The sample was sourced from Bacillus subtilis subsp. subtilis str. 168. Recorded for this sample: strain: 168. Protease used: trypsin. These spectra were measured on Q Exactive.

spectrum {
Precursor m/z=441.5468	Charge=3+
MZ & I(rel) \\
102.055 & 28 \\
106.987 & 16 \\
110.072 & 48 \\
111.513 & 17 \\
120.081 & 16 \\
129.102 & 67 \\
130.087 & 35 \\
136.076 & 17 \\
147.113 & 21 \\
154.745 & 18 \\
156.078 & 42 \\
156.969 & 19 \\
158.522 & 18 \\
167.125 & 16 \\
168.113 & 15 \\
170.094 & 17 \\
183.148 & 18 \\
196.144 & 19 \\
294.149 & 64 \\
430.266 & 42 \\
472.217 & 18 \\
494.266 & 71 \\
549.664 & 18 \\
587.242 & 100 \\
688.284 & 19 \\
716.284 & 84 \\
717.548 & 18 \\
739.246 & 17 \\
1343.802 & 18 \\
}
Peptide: REEGDEISLM[+15.9949]K, 99%
Modified residues: oxidation on M10
Precursor error: +0.1 ppm
Matched intensity: 58%
Bond coverage: 6 of 10
Taxon: Bacillus subtilis
Residues whose order the peaks leave open: R1-G4, S8-L9
Assignments:
| m/z | ion |
|---|---|
| 102.06 | Imm-E |
| 129.10 | y(1)-H2O+ |
| 130.09 | y(1)-NH3+ |
| 147.11 | y(1)+ |
| 294.15 | y(2)+ |
| 430.27 | y(4)-CH4SO+ |
| 472.22 | b(4)+ |
| 494.27 | y(4)+ |
| 587.24 | b(5)+ |
| 716.28 | b(6)+ |